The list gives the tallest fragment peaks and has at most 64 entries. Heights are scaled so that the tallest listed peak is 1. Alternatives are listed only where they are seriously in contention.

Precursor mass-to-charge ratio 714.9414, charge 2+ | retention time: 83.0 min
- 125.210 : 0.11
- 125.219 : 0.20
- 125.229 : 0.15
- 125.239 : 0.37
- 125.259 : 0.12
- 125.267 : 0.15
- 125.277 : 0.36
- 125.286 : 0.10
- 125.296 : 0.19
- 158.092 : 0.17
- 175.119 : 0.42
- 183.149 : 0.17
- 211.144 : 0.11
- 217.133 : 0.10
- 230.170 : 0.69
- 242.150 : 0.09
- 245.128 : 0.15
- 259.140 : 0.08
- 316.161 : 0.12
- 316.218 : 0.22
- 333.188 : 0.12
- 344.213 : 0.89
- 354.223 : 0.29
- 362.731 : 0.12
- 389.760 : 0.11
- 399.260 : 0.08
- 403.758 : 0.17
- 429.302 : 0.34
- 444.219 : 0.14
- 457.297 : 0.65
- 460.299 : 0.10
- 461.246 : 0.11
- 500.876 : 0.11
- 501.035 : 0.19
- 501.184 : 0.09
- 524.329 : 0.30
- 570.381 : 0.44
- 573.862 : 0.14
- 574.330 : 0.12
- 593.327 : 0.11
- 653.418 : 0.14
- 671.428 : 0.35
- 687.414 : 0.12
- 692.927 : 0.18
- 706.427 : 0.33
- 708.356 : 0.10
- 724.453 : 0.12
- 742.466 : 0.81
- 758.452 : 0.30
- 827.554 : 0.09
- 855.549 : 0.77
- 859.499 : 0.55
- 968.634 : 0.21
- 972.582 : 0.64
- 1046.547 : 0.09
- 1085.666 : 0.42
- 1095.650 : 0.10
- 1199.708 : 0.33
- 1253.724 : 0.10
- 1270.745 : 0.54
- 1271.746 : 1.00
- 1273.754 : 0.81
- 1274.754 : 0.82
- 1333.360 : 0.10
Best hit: [TMT6plex]-NLLTALLQGTR
Match confidence: firm, 99%
Formula: C60[13C]4H114N17[15N]O18
Monoisotopic mass: 1427.8663 Da
Cleavages seen: 9 of 10
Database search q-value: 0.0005
Taxon: Gadus morhua
Precursor neutral mass: 1427.868 Da
Stretches of unproven order: G9-T10
Matched peaks: 158.092 = y1-NH3, 175.119 = y1, 230.170 = whole tag, 242.150 = int. LQ, 259.140 = y2-NH3, 316.161 = y3-NH3, 316.218 = a1, 333.188 = y3, 344.213 = b1, 399.260 = int. LLTA, 429.302 = a2, 444.219 = y4-NH3, 457.297 = b2, 461.246 = y4, 570.381 = b3, 574.330 = y5, 653.418 = b4-H2O, 671.428 = b4, 687.414 = y6, 706.427 = p-NH3++, 724.453 = b5-H2O, 742.466 = b5, 758.452 = y7, 827.554 = a6, 855.549 = b6, 859.499 = y8, 968.634 = b7, 972.582 = y9, 1085.666 = y10

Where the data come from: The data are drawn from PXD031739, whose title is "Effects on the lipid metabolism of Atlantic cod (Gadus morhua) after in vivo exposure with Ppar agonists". Taxon: Gadus morhua. Liver lysed in urea, trypsin digested, TMT 10-plex labelled, high-pH reversed-phase fractionated into 8 fractions, 2-hour nano-LC gradient, Q Exactive HF. Sample details: material: liver. Cleavage enzyme: trypsin. Dissociation method: HCD.